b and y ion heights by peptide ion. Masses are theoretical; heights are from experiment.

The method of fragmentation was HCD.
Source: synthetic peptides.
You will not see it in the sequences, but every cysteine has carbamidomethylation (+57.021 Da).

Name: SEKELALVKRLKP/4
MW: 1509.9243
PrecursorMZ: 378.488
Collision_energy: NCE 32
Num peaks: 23
116.0706 100 y1
217.0819 15 b2
237.6134 3 b4(2+)
244.1656 3 y2
285.2043 8 y7(3+)
294.1554 1 b5(2+)
308.8833 4 y8(3+)
321.2265 8 y5(2+)
345.1768 11 b3
370.7607 40 y6(2+)
427.3027 30 y7(2+)
432.2905 5 y11(3+)
462.8213 31 y8(2+)
474.2195 49 b4
513.3508 9 y4
519.3633 6 y9(2+)
583.8846 5 y10(2+)
587.3035 19 b5
641.4457 40 y5
658.3406 7 b6
740.5141 27 y6
853.5982 3 y7
924.6353 3 y8

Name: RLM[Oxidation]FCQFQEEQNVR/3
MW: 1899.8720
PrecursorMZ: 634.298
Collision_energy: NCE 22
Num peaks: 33
175.1190 14 y1
258.6481 1 y4(2+)
270.1924 3 b2
274.1874 8 y2
323.1694 4 y5(2+)
362.6671 15 b5(2+)
387.6907 5 y6(2+)
388.2303 15 y3
417.2278 22 b3
426.6964 29 b6(2+)
451.7200 15 y7(2+)
500.2306 49 b7(2+)
516.2889 29 y4
525.2542 23 y8(2+)
564.2599 32 b8(2+)
589.2834 3 y9(2+)
628.7812 34 b9(2+)
645.3315 52 y5
669.2988 3 y10(2+)
693.3025 11 b10(2+)
724.3269 23 b5
742.8330 4 y11(2+)
757.3318 10 b11(2+)
774.3741 100 y6
814.3532 4 b12(2+)
852.3855 84 b6
863.8875 10 b13(2+)
902.4326 63 y7
999.4539 27 b7
1049.5011 19 y8
1127.5125 8 b8
1177.5596 3 y9
1256.5551 1 b9

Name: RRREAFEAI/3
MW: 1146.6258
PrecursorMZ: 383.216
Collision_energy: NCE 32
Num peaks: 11
132.1019 40 y1
157.1084 2 b2(2+)
203.1390 8 y2
235.1589 20 b3(2+)
299.6802 3 b4(2+)
313.2095 2 b2
335.1988 8 b5(2+)
408.7330 23 b6(2+)
473.2543 100 b7(2+)
479.2500 2 y4
508.7729 14 b8(2+)

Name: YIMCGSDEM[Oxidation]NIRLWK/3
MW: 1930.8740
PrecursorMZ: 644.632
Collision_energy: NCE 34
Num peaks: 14
147.1128 60 y1
277.1547 100 b2
333.1921 32 y2
446.2762 16 y3
553.2948 12 y8(2+)
602.3773 40 y4
654.3243 8 y10(2+)
682.8350 40 y11(2+)
715.4614 16 y5
762.8503 68 y12(2+)
828.3705 76 y13(2+)
1105.5823 16 y8
1220.6093 8 y9
1364.6627 24 y11

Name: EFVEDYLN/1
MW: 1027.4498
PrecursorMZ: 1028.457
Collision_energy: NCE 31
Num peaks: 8
133.0608 9 y1
246.1448 19 y2
277.1183 100 b2
376.1867 39 b3
409.2082 3 y3
505.2293 11 b4
620.2562 22 b5
783.3196 7 b6

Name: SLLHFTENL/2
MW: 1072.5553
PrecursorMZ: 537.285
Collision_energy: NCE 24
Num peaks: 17
132.1019 39 y1
201.1234 22 b2
246.1448 37 y2
314.2074 2 b3
350.1949 1 b6(2+)
375.1874 4 y3
414.7162 8 b7(2+)
451.2664 13 b4
471.7376 40 b8(2+)
476.2351 2 y4
598.3348 15 b5
623.3035 1 y5
699.3824 24 b6
760.3624 4 y6
828.4250 76 b7
873.4465 14 y7
942.4680 100 b8

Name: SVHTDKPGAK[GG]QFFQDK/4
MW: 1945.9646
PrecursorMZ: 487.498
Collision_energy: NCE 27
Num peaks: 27
147.1128 17 y1
187.1077 14 b2
262.1397 26 y2
269.1370 7 y4(2+)
324.1666 21 b3
334.6718 4 b6(2+)
342.6712 10 y5(2+)
390.1983 36 y3
421.8862 11 b11(3+)
425.2143 4 b4
427.2192 9 y10(3+)
447.2274 5 b9(2+)
470.9090 11 b12(3+)
519.9318 6 b13(3+)
537.2667 100 y4
540.2413 11 b5
541.9424 12 y13(3+)
562.6180 6 b14(3+)
563.2880 11 y8(2+)
568.2964 6 b10(2+)
587.6287 63 y14(3+)
632.3256 17 b11(2+)
640.3251 26 y10(2+)
668.3362 11 b6
684.3351 62 y5
705.8599 9 b12(2+)
812.3937 11 y6

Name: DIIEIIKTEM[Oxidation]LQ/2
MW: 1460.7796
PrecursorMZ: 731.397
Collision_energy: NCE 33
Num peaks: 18
147.0764 57 y1
229.1183 100 b2
260.1605 27 y2
342.2024 51 b3
407.1959 9 y3
471.2449 68 b4
536.2385 3 y4
584.3290 19 b5
637.2861 6 y5
697.4131 4 b6
765.3811 32 y6
878.4652 33 y7
926.5557 1 b8
991.5493 20 y8
1055.5983 3 b9
1120.5918 19 y9
1202.6337 3 b10
1233.6759 5 y10

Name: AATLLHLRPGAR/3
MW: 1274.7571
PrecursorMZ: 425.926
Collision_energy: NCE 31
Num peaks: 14
143.0815 15 b2
175.1190 12 y1
244.1292 7 b3
278.6693 3 y5(2+)
335.2114 10 y6(2+)
400.2303 15 y4
403.7408 39 y7(2+)
460.2829 73 y8(2+)
516.8249 50 y9(2+)
556.3314 1 y5
567.3488 100 y10(2+)
602.8673 26 y11(2+)
669.4155 1 y6
806.4744 1 y7

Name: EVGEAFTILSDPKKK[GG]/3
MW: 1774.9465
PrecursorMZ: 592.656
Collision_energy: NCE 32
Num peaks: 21
229.1183 12 b2
286.1397 3 b3
307.7029 8 y4(2+)
365.2163 2 y5(2+)
408.7323 7 y6(2+)
465.2744 26 y7(2+)
517.3456 3 y3
521.8164 25 y8(2+)
572.3402 44 y9(2+)
614.3984 100 y4
645.8745 48 y10(2+)
681.3930 66 y11(2+)
729.4254 17 y5
745.9143 9 y12(2+)
774.4250 60 y13(2+)
816.4574 75 y6
823.9592 3 y14(2+)
929.5414 84 y7
1042.6255 32 y8
1143.6732 27 y9
1290.7416 3 y10

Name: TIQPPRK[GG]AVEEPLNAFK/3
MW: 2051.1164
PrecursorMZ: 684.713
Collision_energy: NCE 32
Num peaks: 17
147.1128 10 y1
183.1128 2 y3(2+)
215.1390 20 b2
240.1343 2 y4(2+)
294.1812 12 y2
343.1976 9 b3
345.2027 2 y6(2+)
365.2183 9 y3
479.2613 9 y4
689.3981 22 y6
758.4175 3 y12(2+)
806.9439 8 y13(2+)
818.4407 5 y7
855.4703 100 y14(2+)
919.4996 19 y15(2+)
947.4833 8 y8
1046.5516 3 y9